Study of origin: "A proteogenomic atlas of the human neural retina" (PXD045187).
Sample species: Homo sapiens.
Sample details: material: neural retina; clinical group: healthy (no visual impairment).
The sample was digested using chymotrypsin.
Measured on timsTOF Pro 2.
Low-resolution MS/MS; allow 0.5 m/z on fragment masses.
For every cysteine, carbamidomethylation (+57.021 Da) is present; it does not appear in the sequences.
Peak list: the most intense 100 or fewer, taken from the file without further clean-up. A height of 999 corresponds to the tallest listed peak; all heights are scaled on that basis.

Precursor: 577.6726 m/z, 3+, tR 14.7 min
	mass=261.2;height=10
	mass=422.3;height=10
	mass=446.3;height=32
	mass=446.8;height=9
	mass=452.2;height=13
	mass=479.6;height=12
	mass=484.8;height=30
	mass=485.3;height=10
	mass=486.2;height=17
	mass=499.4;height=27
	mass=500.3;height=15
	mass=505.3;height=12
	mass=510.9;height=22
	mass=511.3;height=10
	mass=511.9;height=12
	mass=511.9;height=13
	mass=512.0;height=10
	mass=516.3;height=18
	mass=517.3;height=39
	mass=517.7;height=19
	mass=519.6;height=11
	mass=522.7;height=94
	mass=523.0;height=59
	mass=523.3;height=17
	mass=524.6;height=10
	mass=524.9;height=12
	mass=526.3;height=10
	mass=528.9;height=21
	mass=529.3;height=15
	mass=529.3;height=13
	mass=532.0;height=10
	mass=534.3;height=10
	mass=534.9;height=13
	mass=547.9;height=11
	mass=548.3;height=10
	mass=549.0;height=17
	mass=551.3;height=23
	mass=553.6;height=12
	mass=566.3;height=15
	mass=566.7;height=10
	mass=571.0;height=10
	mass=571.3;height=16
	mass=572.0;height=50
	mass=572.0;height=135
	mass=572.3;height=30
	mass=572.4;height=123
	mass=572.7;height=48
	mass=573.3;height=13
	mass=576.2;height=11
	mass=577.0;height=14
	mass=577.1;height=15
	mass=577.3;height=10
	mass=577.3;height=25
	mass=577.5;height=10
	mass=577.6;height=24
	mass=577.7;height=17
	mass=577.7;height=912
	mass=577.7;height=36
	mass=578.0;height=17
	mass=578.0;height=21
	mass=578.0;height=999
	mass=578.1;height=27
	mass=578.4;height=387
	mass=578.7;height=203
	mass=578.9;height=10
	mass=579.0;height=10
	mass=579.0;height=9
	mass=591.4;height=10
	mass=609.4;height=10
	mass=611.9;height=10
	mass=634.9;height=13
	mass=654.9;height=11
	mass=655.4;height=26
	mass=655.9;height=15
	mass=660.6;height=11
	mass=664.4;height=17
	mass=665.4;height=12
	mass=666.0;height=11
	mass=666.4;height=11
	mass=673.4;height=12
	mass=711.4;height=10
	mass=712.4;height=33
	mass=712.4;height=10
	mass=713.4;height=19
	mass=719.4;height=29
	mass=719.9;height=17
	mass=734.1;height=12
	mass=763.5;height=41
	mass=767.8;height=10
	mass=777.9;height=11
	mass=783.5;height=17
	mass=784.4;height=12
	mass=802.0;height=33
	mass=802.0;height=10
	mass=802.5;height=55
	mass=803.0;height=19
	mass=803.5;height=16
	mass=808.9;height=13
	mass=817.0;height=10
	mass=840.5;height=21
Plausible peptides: {"KEEEPVKKVLEKKF": "99%"}
Mass error: -1.1 ppm
Source protein: Heterogeneous nuclear ribonucleoprotein A/B (HNRNPAB, Q99729)
Location: 203-216
Order taken from the database: P5-V6
Fragment matches:
ion	m/z
precursor-H2O^3	572.0
b13^3	522.7
y6	763.5
y13^2	802.0
b6	712.4
y7^2	446.3
b8^2	484.8
b12^2	719.4
b11^2	655.4
y4	551.3
b7	840.5
b4	516.3
b13^2	783.5
y5	664.4
y3	422.3